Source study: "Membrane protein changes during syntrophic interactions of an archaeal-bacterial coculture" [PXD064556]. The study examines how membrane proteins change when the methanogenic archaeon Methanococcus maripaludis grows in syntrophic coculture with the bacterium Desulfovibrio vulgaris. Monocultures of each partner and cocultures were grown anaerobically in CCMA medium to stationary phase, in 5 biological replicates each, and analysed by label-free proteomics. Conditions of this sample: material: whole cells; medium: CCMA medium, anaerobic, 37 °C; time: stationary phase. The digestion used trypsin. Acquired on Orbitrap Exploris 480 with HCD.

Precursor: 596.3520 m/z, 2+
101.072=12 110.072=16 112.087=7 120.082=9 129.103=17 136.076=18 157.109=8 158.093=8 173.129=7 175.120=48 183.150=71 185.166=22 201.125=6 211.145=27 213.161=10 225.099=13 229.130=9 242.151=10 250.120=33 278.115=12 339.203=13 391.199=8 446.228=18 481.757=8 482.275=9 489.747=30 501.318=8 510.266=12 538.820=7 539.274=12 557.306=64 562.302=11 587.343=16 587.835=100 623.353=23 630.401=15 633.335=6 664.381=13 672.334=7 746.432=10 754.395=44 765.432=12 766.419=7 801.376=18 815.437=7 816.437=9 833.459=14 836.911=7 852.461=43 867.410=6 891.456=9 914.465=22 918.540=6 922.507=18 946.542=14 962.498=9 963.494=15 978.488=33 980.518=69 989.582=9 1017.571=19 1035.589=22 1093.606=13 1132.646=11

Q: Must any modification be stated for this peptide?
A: No modifications to list.

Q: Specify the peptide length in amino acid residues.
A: Number of residues: 10.

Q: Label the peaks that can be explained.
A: 112.09: imm R-NH3 | 136.08: imm Y | 157.11: y1-H2O | 158.09: y1-NH3 | 175.12: y1 | 229.13: y2-NH3 | 562.30: b4 | 587.34: precursor-H2O^2 | 587.84: precursor-NH3^2 | 630.40: y6 | 633.34: b5 | 746.43: b6 | 815.44: b7-H2O | 816.44: b7-NH3 | 833.46: b7 | 922.51: y8 | 946.54: b8 | 989.58: a9 | 1017.57: b9 | 1035.59: y9

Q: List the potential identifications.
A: RIYEALSLAR
Match probability: 0.99
Alternatives: none close

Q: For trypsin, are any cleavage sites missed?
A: 1, on the C-terminal side of R1.

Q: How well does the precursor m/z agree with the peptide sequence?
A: We calculate m/z 596.3459, so the error is +10.3 ppm.